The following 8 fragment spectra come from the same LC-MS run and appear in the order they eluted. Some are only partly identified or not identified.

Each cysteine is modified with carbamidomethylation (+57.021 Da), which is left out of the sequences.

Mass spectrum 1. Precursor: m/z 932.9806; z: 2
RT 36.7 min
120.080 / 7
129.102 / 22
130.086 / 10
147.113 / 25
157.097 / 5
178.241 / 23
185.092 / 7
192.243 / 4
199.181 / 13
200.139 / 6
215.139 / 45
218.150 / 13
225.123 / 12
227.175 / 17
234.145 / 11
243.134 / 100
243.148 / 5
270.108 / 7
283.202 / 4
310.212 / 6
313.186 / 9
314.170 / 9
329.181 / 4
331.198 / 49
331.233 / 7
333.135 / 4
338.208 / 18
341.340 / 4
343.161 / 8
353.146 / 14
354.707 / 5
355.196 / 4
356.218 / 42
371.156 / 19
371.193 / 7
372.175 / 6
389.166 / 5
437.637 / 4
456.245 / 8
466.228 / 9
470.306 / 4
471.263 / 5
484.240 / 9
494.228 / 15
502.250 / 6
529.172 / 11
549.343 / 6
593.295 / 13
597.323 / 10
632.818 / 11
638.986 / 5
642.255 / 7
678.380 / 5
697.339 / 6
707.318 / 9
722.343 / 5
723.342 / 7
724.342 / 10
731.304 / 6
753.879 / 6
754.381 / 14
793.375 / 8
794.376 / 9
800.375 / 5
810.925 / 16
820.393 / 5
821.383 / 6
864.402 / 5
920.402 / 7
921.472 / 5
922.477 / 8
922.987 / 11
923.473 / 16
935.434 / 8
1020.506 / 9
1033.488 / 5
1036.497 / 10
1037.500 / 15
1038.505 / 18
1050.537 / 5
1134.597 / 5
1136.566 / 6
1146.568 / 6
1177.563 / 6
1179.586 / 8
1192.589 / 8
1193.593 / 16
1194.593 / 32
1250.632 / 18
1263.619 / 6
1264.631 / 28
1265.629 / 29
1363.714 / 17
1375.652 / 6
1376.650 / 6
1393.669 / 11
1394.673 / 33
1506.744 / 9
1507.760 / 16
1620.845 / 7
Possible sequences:
  ESATLLAEDKEEAFIAK 0.90
PTMs: none | Error: +0.0 ppm | Backbone bonds with an ion: 10 of 16 | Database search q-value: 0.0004 | Residues whose order the peaks leave open: E1-T4, D9-E11, A13-F14
Labelled peaks:
  147.113 y1
  218.150 y2
  331.233 y3
  549.343 y5
  678.380 y6
  1050.537 y9
  1179.586 y10
  1250.632 y11
  1363.714 y12
  389.166 b4
  502.250 b5
  129.102 y1-18
  130.086 y1-17
  200.139 y2-18
  270.108 b3-18
  371.156 b4-18
  484.240 b5-18
  597.323 b6-18
  120.080 imm. F

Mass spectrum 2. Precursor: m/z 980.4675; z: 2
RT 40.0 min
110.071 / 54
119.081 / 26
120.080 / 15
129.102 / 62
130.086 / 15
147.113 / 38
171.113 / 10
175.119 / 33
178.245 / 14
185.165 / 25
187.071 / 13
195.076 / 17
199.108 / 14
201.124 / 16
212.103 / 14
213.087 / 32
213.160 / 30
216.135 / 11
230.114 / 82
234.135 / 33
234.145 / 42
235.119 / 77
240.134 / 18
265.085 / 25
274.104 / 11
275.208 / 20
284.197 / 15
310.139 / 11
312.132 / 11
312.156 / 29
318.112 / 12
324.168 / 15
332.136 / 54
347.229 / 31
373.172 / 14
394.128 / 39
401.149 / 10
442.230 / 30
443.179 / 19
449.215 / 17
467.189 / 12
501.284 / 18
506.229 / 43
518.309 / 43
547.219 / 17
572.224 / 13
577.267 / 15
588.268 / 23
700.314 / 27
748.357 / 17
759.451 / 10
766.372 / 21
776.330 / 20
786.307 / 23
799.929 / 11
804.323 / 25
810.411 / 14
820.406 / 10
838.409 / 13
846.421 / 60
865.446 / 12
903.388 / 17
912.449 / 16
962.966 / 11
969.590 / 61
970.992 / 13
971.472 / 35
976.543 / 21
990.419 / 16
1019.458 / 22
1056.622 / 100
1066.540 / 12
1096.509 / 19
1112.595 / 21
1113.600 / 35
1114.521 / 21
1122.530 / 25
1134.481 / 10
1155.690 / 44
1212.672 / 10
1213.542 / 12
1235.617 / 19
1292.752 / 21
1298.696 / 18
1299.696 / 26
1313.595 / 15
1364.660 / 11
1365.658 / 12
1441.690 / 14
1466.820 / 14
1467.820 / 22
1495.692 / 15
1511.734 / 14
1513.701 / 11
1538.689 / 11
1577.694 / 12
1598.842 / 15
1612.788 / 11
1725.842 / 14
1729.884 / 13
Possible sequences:
  HPDVFELFEPTEDEKK 0.99
PTMs: none | Error: -2.9 ppm | Backbone bonds with an ion: 8 of 15 | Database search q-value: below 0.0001 | From protein: Succinate--CoA ligase [ADP-forming] subunit beta (sucC, A0A1P8JJ18) | Organism: Prevotella intermedia | Residues whose order the peaks leave open: H1-P2, D3-V4, F8-E9, P10-E14
Labelled peaks:
  147.113 y1
  275.208 y2
  846.421 y7
  1122.530 y9
  1235.617 y10
  1364.660 y11
  1511.734 y12
  235.119 b2
  449.215 b4
  838.409 b7
  1114.521 b9
  129.102 y1-18
  130.086 y1-17
  332.136 b3-18
  820.406 b7-18
  1096.509 b9-18
  1538.689 b13-18
  810.411 a7
  971.472 precursor-18^2+
  312.156 internal PDV
  373.172 internal DEK
  443.179 internal PTED
  572.224 internal PTEDE
  588.268 internal PDVFE
  700.314 internal PTEDEK
  110.071 imm. H
  120.080 imm. F
  1365.658 y11 iso1

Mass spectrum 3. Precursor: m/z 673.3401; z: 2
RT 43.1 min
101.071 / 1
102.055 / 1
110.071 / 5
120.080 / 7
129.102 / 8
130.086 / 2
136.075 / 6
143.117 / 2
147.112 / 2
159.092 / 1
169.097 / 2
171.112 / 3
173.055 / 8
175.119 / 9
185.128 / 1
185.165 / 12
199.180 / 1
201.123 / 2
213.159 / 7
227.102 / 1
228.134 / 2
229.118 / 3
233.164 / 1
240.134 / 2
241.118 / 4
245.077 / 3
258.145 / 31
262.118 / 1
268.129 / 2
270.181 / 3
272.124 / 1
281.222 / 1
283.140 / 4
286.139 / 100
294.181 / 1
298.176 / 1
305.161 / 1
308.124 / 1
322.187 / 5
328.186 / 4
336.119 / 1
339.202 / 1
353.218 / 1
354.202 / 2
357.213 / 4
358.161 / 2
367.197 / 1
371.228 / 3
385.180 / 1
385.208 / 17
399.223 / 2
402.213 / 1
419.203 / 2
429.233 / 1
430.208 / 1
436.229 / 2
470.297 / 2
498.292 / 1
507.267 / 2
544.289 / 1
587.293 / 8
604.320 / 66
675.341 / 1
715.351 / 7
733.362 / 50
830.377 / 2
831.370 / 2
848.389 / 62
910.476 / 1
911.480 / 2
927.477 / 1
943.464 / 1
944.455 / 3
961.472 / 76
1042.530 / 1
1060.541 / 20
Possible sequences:
  DGLVLDEPANFR 0.99
PTMs: none | Error: -1.3 ppm | Backbone bonds with an ion: 10 of 11 | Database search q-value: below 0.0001 | Residues whose order the peaks leave open: D1-G2
Labelled peaks:
  175.119 y1
  322.187 y2
  436.229 y3
  507.267 y4
  604.320 y5
  733.362 y6
  848.389 y7
  961.472 y8
  1060.541 y9
  173.055 b2
  286.139 b3
  385.208 b4
  498.292 b5
  305.161 y2-17
  419.203 y3-17
  587.293 y5-17
  715.351 y6-18
  830.377 y7-18
  831.370 y7-17
  943.464 y8-18
  944.455 y8-17
  1042.530 y9-18
  268.129 b3-18
  367.197 b4-18
  258.145 a3
  357.213 a4
  470.297 a5
  143.117 internal GL-28
  169.097 internal PA
  171.112 internal GL
  185.165 internal LV-28
  201.123 internal LD-28
  213.159 internal LV
  227.102 internal EP
  229.118 internal LD
  245.077 internal DE
  262.118 internal NF
  270.181 internal GLV
  283.140 internal PAN
  328.186 internal VLD
  358.161 internal LDE
  430.208 internal PANF
  102.055 imm. E
  120.080 imm. F

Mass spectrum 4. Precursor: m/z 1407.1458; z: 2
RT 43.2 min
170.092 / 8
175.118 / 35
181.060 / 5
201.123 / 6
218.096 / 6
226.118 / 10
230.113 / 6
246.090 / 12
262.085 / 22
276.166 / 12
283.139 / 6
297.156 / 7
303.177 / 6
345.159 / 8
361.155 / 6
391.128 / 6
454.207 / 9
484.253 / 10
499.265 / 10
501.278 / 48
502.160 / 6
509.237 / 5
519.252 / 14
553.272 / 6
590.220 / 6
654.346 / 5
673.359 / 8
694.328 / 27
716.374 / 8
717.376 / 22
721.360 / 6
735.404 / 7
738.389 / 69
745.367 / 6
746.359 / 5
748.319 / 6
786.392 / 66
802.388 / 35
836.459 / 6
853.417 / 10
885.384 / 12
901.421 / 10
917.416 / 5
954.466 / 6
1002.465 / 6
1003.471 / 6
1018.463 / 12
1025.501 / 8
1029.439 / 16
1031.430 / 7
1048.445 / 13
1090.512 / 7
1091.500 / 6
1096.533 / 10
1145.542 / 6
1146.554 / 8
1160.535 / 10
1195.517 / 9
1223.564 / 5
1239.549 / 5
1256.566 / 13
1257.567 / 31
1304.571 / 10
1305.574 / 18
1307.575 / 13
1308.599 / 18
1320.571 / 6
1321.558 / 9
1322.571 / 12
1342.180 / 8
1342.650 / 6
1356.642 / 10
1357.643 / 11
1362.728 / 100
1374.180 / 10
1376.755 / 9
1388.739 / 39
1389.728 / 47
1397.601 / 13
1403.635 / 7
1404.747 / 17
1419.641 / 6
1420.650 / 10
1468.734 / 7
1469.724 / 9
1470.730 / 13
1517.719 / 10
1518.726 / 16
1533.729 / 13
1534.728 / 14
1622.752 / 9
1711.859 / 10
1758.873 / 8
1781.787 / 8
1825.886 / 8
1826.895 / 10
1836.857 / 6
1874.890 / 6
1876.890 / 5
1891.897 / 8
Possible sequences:
  FVNTTEADVDVNTVLFYHNDSEQR 0.90
PTMs: none | Error: -6.0 ppm | Backbone bonds with an ion: 12 of 23 | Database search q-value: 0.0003 | From protein: T9SS C-terminal target domain-containing protein (CUB97_06190, A0A2M8M9F7) | Organism: Prevotella intermedia | Residues whose order the peaks leave open: F1-V9, D10-V11, T13-V14, S21-E22
Labelled peaks:
  175.118 y1
  303.177 y2
  519.252 y4
  748.319 y6
  885.384 y7
  1048.445 y8
  1195.517 y9
  1308.599 y10
  1622.752 y13
  1836.857 y15
  1305.574 b12
  1090.512 b19^2+
  1031.430 y8-17
  746.359 y12-17^2+

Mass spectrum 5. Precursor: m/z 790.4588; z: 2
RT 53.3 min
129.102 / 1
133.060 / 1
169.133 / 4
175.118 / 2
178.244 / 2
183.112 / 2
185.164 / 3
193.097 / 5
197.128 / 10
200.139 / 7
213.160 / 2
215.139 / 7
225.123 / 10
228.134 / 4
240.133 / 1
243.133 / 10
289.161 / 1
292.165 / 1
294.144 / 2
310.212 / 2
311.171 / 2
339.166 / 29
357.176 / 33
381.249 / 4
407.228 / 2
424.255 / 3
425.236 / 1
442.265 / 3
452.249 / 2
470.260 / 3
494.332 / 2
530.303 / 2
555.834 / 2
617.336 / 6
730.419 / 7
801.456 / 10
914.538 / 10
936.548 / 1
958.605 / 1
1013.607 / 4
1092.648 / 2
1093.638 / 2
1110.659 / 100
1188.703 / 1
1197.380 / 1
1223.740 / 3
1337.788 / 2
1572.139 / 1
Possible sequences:
  ELNIPVLALSQLNR 0.99
PTMs: none | Error: -4.0 ppm | Backbone bonds with an ion: 11 of 13 | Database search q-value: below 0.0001 | Residues whose order the peaks leave open: E1-L2, Q11-L12
Labelled peaks:
  175.118 y1
  289.161 y2
  530.303 y4
  617.336 y5
  730.419 y6
  801.456 y7
  914.538 y8
  1013.607 y9
  1110.659 y10
  555.834 y10^2+
  1223.740 y11
  1337.788 y12
  243.133 b2
  357.176 b3
  470.260 b4
  1092.648 y10-18
  1093.638 y10-17
  225.123 b2-18
  339.166 b3-18
  452.249 b4-18
  215.139 a2
  442.265 a4
  169.133 internal PV-28
  185.164 internal VL-28
  197.128 internal PV
  200.139 internal LN-28
  213.160 internal VL
  228.134 internal LN
  310.212 internal IPV
  381.249 internal PVLA
  424.255 internal NIPV
  494.332 internal PVLAL

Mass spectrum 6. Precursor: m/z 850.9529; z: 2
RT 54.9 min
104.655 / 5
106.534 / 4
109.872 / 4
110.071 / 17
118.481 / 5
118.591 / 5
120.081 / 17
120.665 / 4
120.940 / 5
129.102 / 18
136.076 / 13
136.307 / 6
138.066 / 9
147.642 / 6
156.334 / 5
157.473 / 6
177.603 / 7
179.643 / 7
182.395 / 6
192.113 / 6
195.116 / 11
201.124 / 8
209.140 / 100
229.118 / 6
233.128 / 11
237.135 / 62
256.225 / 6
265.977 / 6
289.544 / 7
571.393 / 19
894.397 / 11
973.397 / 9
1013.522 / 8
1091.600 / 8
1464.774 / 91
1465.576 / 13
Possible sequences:
  HVPFEEIYDILAVR 0.60
Labelled peaks:
  571.393 y5
  1091.600 y9
  1464.774 y12
  237.135 b2
  209.140 a2
  201.124 internal DI-28
  229.118 internal DI
  110.071 imm. H
  120.081 imm. F
  136.076 imm. Y

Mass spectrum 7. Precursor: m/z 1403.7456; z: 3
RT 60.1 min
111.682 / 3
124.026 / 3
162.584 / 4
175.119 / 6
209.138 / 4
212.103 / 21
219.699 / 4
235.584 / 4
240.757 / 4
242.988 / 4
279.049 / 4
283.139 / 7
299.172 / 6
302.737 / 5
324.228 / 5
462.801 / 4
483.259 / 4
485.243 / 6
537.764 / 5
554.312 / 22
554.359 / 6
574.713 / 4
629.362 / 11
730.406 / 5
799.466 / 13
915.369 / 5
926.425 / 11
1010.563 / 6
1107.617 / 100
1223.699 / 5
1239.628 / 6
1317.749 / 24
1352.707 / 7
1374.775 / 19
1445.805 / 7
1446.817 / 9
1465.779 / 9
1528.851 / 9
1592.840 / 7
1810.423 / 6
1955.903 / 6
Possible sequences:
  NEPTLEDLKAQILPSGVNDQLDLLM[Oxidation]AGPIPPNPTELIAR 0.90
PTMs: oxidation on M25 | Error: +2.6 ppm | Backbone bonds with an ion: 11 of 38 | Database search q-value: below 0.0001 | Residues whose order the peaks leave open: N1-Q11, P14-L24, P28-I29, P31-N32, P33-A38
Labelled peaks:
  175.119 y1
  799.466 y7
  1010.563 y9
  1107.617 y10
  554.312 y10^2+
  1317.749 y12
  1374.775 y13
  1445.805 y14
  1592.840 y15
  1239.628 b11
  1352.707 b12
  1465.779 b13
  1528.851 y15-64
  212.103 internal PN
  324.228 internal ILP
  1446.817 y14 iso1

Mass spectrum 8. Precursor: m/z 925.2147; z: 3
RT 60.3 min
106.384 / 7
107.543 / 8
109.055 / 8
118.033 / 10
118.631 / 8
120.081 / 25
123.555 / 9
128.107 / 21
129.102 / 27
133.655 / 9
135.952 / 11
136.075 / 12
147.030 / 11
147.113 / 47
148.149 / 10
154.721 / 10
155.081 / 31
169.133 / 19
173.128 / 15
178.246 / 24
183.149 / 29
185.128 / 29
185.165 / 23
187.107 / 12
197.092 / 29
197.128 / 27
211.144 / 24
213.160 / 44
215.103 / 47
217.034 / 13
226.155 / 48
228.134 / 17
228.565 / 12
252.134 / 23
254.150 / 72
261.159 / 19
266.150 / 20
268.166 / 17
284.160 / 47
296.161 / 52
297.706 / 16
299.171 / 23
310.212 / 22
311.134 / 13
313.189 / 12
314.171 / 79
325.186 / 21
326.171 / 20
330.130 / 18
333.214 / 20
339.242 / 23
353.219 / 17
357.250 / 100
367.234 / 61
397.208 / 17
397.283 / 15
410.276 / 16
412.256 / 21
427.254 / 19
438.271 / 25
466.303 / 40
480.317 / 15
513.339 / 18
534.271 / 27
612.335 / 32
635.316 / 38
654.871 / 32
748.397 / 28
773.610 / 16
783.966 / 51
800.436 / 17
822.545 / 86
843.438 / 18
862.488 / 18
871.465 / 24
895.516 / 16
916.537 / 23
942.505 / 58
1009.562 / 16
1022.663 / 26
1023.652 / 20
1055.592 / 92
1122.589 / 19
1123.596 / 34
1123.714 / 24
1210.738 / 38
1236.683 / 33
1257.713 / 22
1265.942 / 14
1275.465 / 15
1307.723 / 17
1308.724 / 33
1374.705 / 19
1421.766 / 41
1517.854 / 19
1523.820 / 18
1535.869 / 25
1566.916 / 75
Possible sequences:
  VIIAGAGM[Oxidation]AAALPGVIAASTSLPVIGVPIK 0.90
PTMs: oxidation on M8 | Error: +1.3 ppm | Backbone bonds with an ion: 14 of 29 | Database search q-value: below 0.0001 | From protein: N5-carboxyaminoimidazole ribonucleotide mutase (purE, A0A2M8TVV9) | Organism: Prevotella intermedia | Residues whose order the peaks leave open: V1-I2, I3-A4, G5-A9, P13-V15, I16-A18, S21-L22, P23-I25, G26-V27, P28-I29
Labelled peaks:
  147.113 y1
  357.250 y3
  513.339 y5
  822.545 y8
  1022.663 y10
  1123.714 y11
  1210.738 y12
  213.160 b2
  397.283 b4
  800.436 b9
  871.465 b10
  942.505 b11
  1055.592 b12
  1308.724 b15
  129.102 y1-18
  339.242 y3-18
  185.165 a2
  254.150 internal PGV
  268.166 internal LPG
  310.212 internal LPV
  313.189 internal IAGA
  353.219 internal AALP
  367.234 internal LPGV
  438.271 internal PGVIA
  466.303 internal PVIGV

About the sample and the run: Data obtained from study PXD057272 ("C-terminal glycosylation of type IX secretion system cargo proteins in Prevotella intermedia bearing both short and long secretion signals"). This sample is of Prevotella intermedia ATCC 25611 = DSM 20706 origin. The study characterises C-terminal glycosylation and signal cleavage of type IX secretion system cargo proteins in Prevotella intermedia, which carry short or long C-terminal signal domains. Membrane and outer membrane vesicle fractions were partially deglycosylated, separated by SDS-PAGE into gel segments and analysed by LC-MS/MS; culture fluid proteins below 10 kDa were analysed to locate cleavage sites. Sample details: strain: ATCC 25611; medium: brain-heart infusion and tryptic soy broth with hemin, vitamin K and cysteine; time: 24 h growth. Digestion of the proteins employed trypsin. For these measurements the instrument was Orbitrap Fusion Lumos.